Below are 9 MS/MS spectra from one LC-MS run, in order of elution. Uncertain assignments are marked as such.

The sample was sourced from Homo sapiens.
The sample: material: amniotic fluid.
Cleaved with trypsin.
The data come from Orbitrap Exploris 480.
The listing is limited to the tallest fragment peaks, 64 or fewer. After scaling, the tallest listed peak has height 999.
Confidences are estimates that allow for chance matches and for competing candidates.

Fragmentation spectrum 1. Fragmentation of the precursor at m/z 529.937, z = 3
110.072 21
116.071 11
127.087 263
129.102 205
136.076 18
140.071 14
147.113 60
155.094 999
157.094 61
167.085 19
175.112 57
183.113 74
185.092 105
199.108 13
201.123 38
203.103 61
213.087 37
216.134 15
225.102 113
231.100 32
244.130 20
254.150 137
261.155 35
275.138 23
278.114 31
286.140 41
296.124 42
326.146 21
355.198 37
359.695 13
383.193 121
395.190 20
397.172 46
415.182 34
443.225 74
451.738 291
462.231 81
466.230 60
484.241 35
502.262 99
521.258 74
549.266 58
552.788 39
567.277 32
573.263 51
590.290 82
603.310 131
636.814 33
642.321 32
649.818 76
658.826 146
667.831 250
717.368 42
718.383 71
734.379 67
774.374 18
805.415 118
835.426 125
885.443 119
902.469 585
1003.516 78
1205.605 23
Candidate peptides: {"[Delta:H(2)C(2)]-AGVETTTPSKQSNNK": "good, 90%"}
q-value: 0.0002
Observed mass: 1586.789 Da
Peak identities: 127.087 [a2], 129.102 [y1-H2O], 147.113 [y1], 185.092 [int(PS)], 199.108 [int(TP)], 203.103 [int(TT)], 216.134 [int(SK)], 244.130 [y2-NH3], 254.150 [b3], 261.155 [y2], 286.140 [int(GVE)], 355.198 [a4], 359.695 [y6^2], 383.193 [b4], 443.225 [y8-NH3^2], 451.738 [y8^2], 462.231 [y4], 466.230 [b5-H2O], 484.241 [b5], 502.262 [y9^2], 552.788 [y10^2], 567.277 [b6-H2O], 573.263 [y5-NH3], 590.290 [y5], 603.310 [y11^2], 642.321 [int(PSKQSN)], 658.826 [y12-H2O^2], 667.831 [y12^2], 717.368 [y13^2], 718.383 [y6], 805.415 [y7], 885.443 [y8-NH3], 902.469 [y8], 1003.516 [y9], 1205.605 [y11]

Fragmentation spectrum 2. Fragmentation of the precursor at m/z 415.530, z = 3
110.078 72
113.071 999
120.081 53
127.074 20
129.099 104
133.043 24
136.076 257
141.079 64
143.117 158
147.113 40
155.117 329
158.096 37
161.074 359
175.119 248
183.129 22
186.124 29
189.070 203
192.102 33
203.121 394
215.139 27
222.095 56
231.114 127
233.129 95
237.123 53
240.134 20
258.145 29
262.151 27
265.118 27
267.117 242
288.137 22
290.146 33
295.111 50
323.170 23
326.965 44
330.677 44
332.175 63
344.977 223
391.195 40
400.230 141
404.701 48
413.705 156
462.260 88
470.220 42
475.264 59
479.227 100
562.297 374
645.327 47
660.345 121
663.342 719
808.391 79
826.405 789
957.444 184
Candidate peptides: {"GMVMYTSK[Carbamidomethyl]DR": "fair, 75%"}
Observed mass: 1243.568 Da
Peak identities: 136.076 [immonium Y], 161.074 [a2], 175.119 [y1], 189.070 [b2], 237.123 [int(YT-CO)], 265.118 [int(YT)], 267.117 [int(MY-CO)], 288.137 [b3], 290.146 [y2], 295.111 [int(MY)], 323.170 [y5-H2O^2], 332.175 [y5^2], 404.701 [y6-H2O^2], 413.705 [y6^2], 470.220 [y7-H2O^2], 475.264 [y3], 479.227 [y7^2], 562.297 [y4], 645.327 [y5-H2O], 663.342 [y5], 808.391 [y6-H2O], 826.405 [y6], 957.444 [y7]

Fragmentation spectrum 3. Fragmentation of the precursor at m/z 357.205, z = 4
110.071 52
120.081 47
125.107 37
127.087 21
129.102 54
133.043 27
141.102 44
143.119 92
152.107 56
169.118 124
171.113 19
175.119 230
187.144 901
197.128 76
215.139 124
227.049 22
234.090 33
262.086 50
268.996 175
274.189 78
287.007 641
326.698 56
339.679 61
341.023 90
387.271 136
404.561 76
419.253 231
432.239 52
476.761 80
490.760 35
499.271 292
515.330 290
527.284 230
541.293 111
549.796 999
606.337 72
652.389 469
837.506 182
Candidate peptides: {"LTLTC[Carbamidomethyl]K[Carbamidomethyl]HQLVR": "good, 90%"}
Elemental formula: C61H108N20O17S
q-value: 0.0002
Species: Homo sapiens
Observed mass: 1424.791 Da
Peak identities: 110.071 [immonium H], 133.043 [immonium C(cam)], 175.119 [y1], 187.144 [a2], 197.128 [b2-H2O], 215.139 [b2], 234.090 [int(TC[Carbamidomethyl]-CO)], 262.086 [int(TC[Carbamidomethyl])], 274.189 [y2], 326.698 [y5^2], 387.271 [y3], 404.561 [y9^3], 419.253 [y6^2], 490.760 [y7-NH3^2], 499.271 [y7^2], 515.330 [y4], 549.796 [y8^2], 606.337 [y9^2], 652.389 [y5], 837.506 [y6]

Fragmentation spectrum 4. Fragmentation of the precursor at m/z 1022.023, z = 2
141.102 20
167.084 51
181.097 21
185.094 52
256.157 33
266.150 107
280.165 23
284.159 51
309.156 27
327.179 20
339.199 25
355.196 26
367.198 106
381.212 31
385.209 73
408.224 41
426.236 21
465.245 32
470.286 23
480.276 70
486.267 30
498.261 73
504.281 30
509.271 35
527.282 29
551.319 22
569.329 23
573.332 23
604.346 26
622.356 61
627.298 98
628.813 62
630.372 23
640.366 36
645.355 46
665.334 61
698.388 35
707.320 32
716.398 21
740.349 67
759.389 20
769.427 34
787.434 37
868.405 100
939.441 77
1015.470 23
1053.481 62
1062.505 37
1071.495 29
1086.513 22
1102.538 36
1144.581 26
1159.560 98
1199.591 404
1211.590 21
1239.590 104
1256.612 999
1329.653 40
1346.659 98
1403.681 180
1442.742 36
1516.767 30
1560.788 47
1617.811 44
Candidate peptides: {"AAPSVTLFPPSSEE[Carbamidomethyl]LQANK": "speculative, 35%", "AAPSVTLFPPSSE[Carbamidomethyl]ELQANK": "speculative, 5%"}
Observed mass: 2042.031 Da
Peak identities (top candidate): 185.094 [int(PS)], 266.150 [int(PSV-H2O)], 284.159 [int(PSV)], 309.156 [b4-H2O], 355.196 [int(APSV)], 385.209 [int(PSVT)], 408.224 [b5-H2O], 426.236 [b5], 509.271 [b6-H2O], 527.282 [b6], 573.332 [y5], 622.356 [b7-H2O], 628.813 [y11^2], 640.366 [b7], 769.427 [b8-H2O], 787.434 [b8], 1062.505 [y9], 1159.560 [y10], 1239.590 [y11-NH3], 1256.612 [y11], 1403.681 [y12], 1516.767 [y13], 1617.811 [y14]

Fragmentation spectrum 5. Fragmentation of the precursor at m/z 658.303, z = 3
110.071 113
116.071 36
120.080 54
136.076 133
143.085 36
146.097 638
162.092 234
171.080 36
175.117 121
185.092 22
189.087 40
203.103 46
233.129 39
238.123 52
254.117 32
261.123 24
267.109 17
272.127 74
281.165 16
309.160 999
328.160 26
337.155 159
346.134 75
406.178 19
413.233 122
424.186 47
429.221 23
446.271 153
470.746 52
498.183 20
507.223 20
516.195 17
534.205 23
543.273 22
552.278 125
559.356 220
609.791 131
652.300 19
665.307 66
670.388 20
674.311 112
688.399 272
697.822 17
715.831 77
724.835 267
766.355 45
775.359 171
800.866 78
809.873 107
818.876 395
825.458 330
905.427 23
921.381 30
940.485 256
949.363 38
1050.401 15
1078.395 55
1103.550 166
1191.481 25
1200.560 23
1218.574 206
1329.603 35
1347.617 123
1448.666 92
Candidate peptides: {"[Delta:H(2)C(2)]-YFSTTEDYDHEITGLR": "tentative, 60%"}
Observed mass: 1971.887 Da
Peak identities: 110.071 [immonium H], 120.080 [immonium F], 136.076 [immonium Y], 162.092 [a1], 175.117 [y1], 185.092 [int(TT-H2O)], 189.087 [int(ST)], 203.103 [int(TT)], 267.109 [int(HE)], 309.160 [a2], 337.155 [b2], 406.178 [b3-H2O], 413.233 [y7^2], 424.186 [b3], 446.271 [y4], 470.746 [y8^2], 507.223 [b4-H2O], 543.273 [y9-H2O^2], 552.278 [y9^2], 559.356 [y5], 609.791 [y10^2], 652.300 [precursor-H2O^3], 665.307 [y11-H2O^2], 670.388 [y6-H2O], 674.311 [y11^2], 688.399 [y6], 715.831 [y12-H2O^2], 724.835 [y12^2], 766.355 [y13-H2O^2], 775.359 [y13^2], 809.873 [y14-H2O^2], 818.876 [y14^2], 825.458 [y7], 940.485 [y8], 1103.550 [y9], 1200.560 [y10-H2O], 1218.574 [y10], 1329.603 [y11-H2O], 1347.617 [y11], 1448.666 [y12]

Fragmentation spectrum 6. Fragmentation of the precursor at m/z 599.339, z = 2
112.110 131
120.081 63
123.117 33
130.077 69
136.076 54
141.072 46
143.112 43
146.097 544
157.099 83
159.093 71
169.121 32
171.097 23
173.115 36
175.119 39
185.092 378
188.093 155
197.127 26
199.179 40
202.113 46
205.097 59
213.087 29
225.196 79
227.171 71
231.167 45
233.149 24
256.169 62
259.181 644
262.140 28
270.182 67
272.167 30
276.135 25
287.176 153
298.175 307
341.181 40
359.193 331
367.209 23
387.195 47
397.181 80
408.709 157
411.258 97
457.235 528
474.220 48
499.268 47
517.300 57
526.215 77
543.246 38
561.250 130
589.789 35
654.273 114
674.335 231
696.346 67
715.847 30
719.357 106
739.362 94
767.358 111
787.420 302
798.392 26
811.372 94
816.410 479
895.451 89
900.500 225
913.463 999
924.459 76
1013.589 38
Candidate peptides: {"[Delta:H(2)C(2)]-TGLLLLSDPDK": "fair, 80%"}
Observed mass: 1196.663 Da
Peak identities: 157.099 [a2], 185.092 [b2], 262.140 [y2], 270.182 [a3], 298.175 [b3], 341.181 [y3-H2O], 359.193 [y3], 411.258 [b4], 474.220 [y4], 543.246 [y5-H2O], 561.250 [y5], 674.335 [y6], 787.420 [y7], 900.500 [y8], 1013.589 [y9]

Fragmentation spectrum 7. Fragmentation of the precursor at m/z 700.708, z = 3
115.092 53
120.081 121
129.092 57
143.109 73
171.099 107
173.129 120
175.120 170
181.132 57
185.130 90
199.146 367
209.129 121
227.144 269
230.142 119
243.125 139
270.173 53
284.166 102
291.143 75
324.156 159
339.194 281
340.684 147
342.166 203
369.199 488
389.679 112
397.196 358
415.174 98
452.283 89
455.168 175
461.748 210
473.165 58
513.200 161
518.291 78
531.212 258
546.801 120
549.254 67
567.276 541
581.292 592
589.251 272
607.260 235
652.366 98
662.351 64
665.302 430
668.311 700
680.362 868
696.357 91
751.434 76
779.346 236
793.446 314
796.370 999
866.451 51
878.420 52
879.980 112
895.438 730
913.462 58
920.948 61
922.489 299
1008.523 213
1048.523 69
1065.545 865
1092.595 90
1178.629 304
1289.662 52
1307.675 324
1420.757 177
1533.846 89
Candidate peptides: {"[Delta:H(2)C(2)]-VTDPQLLELGLVQSPDGHR": "good, 85%"}
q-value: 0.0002
Species: Homo sapiens
Observed mass: 2099.102 Da
Peak identities: 175.120 [y1], 199.146 [a2], 209.129 [b2-H2O], 291.143 [y5^2], 324.156 [b3-H2O], 342.166 [b3], 369.199 [y3], 389.679 [y7-H2O^2], 567.276 [b5], 652.366 [a6], 662.351 [b6-H2O], 668.311 [y6], 680.362 [b6], 779.346 [y7-NH3], 793.446 [b7], 796.370 [y7], 878.420 [y8-NH3], 879.980 [y16^2], 895.438 [y8], 922.489 [b8], 1008.523 [y9], 1048.523 [y10-NH3], 1065.545 [y10], 1092.595 [b10], 1178.629 [y11], 1289.662 [y12-H2O], 1307.675 [y12], 1420.757 [y13], 1533.846 [y14]

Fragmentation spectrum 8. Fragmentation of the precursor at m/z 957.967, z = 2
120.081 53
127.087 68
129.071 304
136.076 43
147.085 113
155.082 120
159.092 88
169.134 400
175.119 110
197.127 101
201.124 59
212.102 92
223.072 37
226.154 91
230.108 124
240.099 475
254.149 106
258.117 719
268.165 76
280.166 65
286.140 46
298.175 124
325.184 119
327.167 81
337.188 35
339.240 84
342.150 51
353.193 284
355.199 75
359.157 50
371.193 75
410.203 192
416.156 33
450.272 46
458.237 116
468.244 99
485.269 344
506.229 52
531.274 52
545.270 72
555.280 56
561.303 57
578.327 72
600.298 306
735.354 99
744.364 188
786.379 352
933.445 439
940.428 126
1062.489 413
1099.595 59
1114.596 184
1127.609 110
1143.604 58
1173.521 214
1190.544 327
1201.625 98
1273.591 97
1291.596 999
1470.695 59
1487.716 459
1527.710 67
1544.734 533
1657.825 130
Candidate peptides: {"EQLGPVTQEFWDNLE[Dehydrated]K": "good, 85%"}
Elemental formula: C87H127N21O28
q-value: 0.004
Observed mass: 1913.919 Da
Peak identities: 120.081 [immonium F], 127.087 [int(GP-CO)], 155.082 [int(GP)], 159.092 [immonium W], 169.134 [int(PV-CO)], 197.127 [int(PV)], 201.124 [int(VT)], 240.099 [b2-H2O], 254.149 [int(GPV)], 268.165 [int(LGP)], 280.166 [int(PVT-H2O)], 298.175 [int(PVT)], 355.199 [int(GPVT)], 359.157 [int(TQE)], 371.193 [b3], 410.203 [b4-H2O], 416.156 [int(WDN)], 468.244 [y4-NH3], 485.269 [y4], 555.280 [int(PVTQE)], 600.298 [y5], 735.354 [y12-H2O^2], 744.364 [y12^2], 786.379 [y6], 933.445 [y7], 1062.489 [y8], 1173.521 [y9-NH3], 1190.544 [y9], 1273.591 [y10-H2O], 1291.596 [y10], 1470.695 [y12-NH3], 1487.716 [y12], 1527.710 [y13-NH3], 1544.734 [y13], 1657.825 [y14]

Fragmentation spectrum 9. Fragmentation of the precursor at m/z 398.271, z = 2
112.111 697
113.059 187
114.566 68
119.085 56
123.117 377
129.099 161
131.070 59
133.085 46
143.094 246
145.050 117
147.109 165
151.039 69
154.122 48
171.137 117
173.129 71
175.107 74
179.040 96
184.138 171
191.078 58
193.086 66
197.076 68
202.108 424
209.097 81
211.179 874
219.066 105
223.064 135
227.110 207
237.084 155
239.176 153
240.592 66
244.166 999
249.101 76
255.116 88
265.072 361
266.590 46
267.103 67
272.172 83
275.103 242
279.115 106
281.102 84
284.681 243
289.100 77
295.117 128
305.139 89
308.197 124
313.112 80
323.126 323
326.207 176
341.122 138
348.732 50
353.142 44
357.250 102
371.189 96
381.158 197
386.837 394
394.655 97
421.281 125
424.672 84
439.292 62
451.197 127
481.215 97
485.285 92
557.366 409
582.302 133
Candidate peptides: {"[Delta:H(2)C(2)]-VISLLPK": "fair, 80%"}
Observed mass: 794.527 Da
Peak identities: 211.179 [a2], 239.176 [b2], 244.166 [y2], 308.197 [b3-H2O], 326.207 [b3], 357.250 [y3], 421.281 [b4-H2O], 439.292 [b4], 557.366 [y5]